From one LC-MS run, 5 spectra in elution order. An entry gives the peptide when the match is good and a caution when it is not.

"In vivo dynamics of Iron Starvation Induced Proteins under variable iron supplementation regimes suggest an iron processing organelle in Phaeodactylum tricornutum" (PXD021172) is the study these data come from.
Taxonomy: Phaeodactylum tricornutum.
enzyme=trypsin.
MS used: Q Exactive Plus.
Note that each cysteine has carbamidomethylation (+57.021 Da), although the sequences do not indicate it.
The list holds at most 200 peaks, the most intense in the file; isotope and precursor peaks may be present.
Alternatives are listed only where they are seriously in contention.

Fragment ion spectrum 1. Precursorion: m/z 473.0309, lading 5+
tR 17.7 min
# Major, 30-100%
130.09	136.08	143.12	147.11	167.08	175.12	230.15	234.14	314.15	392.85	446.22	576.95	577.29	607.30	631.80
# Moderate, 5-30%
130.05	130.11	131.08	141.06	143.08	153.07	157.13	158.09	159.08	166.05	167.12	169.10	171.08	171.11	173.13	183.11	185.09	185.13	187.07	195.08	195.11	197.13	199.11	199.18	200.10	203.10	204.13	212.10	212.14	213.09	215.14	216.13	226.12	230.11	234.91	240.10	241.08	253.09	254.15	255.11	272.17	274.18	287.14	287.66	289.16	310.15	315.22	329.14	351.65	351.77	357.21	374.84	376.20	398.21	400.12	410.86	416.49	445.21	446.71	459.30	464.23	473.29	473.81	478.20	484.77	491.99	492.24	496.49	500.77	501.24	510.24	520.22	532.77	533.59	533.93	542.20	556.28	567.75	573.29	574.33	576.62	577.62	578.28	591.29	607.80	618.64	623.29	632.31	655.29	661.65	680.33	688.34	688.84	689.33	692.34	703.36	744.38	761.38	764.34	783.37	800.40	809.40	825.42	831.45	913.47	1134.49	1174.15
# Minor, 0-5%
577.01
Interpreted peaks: no assignments
Plausible peptides: unidentified

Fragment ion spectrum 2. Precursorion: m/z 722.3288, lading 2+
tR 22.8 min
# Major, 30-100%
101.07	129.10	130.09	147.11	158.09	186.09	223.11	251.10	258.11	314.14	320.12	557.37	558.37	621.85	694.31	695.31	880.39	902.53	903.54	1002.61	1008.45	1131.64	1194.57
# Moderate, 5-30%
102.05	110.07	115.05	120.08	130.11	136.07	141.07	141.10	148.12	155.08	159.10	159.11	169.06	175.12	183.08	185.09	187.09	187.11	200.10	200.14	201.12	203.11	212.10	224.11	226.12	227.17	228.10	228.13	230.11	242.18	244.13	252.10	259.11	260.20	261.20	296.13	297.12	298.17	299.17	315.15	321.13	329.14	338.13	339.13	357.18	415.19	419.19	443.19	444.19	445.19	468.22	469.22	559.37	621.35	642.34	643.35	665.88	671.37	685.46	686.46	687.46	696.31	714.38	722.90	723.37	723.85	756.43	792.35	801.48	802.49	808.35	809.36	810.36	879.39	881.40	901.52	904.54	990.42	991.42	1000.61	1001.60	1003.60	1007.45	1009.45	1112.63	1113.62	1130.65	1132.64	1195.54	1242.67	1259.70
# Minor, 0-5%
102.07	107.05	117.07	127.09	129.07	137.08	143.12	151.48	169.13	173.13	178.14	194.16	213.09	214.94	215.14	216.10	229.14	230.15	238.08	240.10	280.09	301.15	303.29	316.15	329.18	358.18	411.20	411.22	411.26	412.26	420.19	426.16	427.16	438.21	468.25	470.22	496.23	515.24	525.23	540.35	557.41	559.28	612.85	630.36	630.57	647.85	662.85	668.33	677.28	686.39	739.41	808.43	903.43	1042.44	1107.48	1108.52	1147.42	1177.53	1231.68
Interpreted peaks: no assignments
Plausible peptides: no confident match

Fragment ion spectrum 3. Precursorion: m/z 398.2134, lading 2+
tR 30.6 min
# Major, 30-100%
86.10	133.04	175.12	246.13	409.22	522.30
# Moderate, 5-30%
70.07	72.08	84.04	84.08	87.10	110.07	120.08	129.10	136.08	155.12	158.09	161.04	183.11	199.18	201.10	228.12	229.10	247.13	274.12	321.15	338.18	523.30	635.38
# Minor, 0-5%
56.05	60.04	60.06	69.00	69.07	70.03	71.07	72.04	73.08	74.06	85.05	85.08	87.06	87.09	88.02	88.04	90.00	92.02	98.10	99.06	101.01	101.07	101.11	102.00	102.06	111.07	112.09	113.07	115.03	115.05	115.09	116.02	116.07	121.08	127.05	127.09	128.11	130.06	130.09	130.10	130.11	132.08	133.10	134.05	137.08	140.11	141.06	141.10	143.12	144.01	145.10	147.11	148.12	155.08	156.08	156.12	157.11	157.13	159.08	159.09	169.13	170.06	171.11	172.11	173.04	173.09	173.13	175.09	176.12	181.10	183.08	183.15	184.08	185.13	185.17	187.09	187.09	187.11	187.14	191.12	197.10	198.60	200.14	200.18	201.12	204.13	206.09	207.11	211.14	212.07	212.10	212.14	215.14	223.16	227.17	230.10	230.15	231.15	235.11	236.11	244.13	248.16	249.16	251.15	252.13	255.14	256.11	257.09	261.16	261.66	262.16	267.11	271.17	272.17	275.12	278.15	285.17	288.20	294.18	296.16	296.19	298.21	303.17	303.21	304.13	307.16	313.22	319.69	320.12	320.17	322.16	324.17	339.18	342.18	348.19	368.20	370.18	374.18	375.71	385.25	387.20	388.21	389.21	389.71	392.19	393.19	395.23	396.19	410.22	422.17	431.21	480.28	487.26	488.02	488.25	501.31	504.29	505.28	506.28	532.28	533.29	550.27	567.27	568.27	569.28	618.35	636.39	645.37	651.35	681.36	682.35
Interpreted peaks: no assignments
Plausible peptides: not identified

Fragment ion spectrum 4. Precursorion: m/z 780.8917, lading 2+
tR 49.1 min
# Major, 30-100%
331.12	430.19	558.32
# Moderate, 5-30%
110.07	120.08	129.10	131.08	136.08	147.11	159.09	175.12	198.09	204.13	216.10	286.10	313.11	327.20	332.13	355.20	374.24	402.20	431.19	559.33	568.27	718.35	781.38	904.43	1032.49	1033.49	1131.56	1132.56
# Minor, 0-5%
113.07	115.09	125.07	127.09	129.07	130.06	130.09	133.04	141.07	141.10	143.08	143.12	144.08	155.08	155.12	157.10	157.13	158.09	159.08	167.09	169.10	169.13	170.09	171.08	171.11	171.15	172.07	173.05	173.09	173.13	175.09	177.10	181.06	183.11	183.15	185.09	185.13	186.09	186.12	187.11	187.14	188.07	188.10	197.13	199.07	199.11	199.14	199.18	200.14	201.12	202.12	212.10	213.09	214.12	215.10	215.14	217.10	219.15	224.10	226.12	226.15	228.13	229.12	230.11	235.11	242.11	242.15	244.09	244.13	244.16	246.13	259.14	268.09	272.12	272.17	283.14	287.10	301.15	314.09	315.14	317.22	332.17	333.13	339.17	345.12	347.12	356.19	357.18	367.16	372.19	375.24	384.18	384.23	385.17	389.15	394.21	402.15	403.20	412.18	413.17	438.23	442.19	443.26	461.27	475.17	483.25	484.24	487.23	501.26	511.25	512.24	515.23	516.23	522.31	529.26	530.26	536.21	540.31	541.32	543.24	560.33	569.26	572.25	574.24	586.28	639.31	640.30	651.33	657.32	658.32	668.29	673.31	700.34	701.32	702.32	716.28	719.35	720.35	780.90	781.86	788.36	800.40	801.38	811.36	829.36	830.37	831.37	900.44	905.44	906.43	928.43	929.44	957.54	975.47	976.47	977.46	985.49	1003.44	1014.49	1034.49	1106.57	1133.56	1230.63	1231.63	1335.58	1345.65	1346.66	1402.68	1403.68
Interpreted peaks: no assignments
Plausible peptides: unknown

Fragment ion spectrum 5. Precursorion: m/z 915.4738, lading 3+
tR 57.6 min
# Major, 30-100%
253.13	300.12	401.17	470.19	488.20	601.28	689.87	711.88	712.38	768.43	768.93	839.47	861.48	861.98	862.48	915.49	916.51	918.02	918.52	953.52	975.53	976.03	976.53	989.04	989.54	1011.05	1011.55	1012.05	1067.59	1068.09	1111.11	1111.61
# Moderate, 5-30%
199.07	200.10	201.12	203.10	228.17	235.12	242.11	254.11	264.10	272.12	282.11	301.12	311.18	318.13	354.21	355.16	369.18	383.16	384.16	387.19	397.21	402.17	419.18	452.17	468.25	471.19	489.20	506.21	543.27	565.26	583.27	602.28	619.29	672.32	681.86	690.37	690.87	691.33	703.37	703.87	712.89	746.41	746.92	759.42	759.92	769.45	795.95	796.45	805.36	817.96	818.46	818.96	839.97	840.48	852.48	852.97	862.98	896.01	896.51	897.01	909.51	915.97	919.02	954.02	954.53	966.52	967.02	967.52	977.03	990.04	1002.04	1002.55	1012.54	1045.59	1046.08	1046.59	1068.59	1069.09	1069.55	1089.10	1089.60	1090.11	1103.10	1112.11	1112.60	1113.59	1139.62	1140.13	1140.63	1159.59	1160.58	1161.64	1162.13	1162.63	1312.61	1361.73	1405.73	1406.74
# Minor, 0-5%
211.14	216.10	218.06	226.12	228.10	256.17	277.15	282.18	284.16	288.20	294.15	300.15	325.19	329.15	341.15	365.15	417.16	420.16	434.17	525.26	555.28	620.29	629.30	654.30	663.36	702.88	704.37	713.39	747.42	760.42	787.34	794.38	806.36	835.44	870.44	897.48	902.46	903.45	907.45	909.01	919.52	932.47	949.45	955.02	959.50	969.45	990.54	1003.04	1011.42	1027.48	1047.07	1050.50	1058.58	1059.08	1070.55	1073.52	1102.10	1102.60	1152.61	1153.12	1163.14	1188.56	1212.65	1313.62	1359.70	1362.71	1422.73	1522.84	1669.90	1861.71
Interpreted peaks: no assignments
Plausible peptides: no peptide assigned